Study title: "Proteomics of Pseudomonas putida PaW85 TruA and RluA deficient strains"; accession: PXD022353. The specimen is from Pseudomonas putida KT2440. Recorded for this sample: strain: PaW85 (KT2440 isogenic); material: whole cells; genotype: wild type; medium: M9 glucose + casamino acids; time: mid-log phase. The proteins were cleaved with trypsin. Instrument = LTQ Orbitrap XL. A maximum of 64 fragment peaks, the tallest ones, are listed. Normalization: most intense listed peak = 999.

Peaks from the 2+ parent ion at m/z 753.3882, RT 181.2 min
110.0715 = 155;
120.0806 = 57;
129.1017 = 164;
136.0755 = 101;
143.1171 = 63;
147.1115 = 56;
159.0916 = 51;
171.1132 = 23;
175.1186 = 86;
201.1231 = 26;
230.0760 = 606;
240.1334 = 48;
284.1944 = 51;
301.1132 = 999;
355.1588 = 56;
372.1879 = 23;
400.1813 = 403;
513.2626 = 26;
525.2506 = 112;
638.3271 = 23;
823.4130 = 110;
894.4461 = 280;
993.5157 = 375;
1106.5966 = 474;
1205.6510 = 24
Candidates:
1. DNAVIVANALC[Carbamidomethyl]FAK: 0.90
PTMs: carbamidomethylation on C11
Elemental formula: C66H108N18O20S
Error: -5.9 ppm
Measured neutral mass: 1504.762 Da
Fragment annotation: {"147.1115": "y1", "525.2506": "y4", "638.3271": "y5", "823.4130": "y7", "894.4461": "y8", "993.5157": "y9", "1106.5966": "y10", "1205.6510": "y11", "230.0760": "b2", "301.1132": "b3", "400.1813": "b4", "513.2626": "b5", "129.1017": "y1-H2O", "201.1231": "y2-NH3", "372.1879": "a4", "143.1171": "int. AV-CO", "171.1132": "int. AV", "284.1944": "int. AVI", "120.0806": "imm. F"}